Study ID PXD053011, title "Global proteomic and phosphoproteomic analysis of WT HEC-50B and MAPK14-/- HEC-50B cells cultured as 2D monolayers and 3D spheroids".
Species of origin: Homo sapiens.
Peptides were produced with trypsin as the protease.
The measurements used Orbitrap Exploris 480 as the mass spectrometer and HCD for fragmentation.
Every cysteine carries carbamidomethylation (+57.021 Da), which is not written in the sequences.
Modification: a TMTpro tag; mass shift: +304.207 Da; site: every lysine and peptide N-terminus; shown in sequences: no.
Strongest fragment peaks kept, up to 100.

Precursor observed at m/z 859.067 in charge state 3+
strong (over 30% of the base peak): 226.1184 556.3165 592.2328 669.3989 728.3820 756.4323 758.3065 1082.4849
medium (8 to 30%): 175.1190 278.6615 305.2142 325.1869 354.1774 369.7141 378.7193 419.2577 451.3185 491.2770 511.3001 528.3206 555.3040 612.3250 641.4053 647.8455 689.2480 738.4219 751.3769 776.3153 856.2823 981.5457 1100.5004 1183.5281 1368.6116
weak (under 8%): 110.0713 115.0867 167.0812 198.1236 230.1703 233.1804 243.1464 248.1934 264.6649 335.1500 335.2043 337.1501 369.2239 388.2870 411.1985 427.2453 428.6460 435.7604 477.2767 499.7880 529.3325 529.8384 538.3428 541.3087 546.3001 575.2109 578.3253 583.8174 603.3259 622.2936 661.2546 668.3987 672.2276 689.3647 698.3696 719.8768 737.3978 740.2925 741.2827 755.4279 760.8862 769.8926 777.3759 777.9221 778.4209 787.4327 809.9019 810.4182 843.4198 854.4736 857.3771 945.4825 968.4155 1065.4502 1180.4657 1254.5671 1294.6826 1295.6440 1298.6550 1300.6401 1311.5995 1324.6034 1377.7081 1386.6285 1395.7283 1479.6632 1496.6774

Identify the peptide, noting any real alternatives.
- NHLSPQQGGATPQVPS[Phospho]PCCR - 0.99

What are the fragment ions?
* 175.1190 = y1
* 335.1500 = y2
* 592.2328 = y4
* 856.2823 = y6
* 428.6460 = y6++
* 1180.4657 = y9
* 419.2577 = b1
* 556.3165 = b2
* 278.6615 = b2++
* 669.3989 = b3
* 335.2043 = b3++
* 756.4323 = b4
* 378.7193 = b4++
* 427.2453 = b5++
* 981.5457 = b6
* 491.2770 = b6++
* 555.3040 = b7++
* 583.8174 = b8++
* 612.3250 = b9++
* 1294.6826 = b10
* 647.8455 = b10++
* 1395.7283 = b11
* 698.3696 = b11++
* 575.2109 = y4-NH3
* 661.2546 = y5-H3PO4
* 758.3065 = y6-H3PO4
* 857.3771 = y7-H3PO4
* 1082.4849 = y9-H3PO4
* 1183.5281 = y10-H3PO4
* 1254.5671 = y11-H3PO4
* 1311.5995 = y12-H3PO4
* 1368.6116 = y13-H3PO4
* 1496.6774 = y14-H3PO4
* 738.4219 = b4-H2O
* 369.7141 = b4-H2O++
* 546.3001 = b7-H2O++
* 603.3259 = b9-H2O++
* 1377.7081 = b11-H2O
* 689.3647 = b11-H2O++
* 528.3206 = a2
* 641.4053 = a3
* 198.1236 = PQ-CO internal
* 226.1184 = PQ internal
* 325.1869 = PQV internal
* 354.1774 = PQQ internal
* 411.1985 = PQQG internal
* 110.0713 = imm. H
* 305.2142 = tag ion

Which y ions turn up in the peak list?
y1, y2, y4, y6 and y9.

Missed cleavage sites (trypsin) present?
No, none.

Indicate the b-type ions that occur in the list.
b1, b2, b3, b4, b5, b6, b7, b8, b9, b10 and b11.

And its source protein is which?
Sentrin-specific protease 3 (SENP3, Q9H4L4), residues 166 to 185.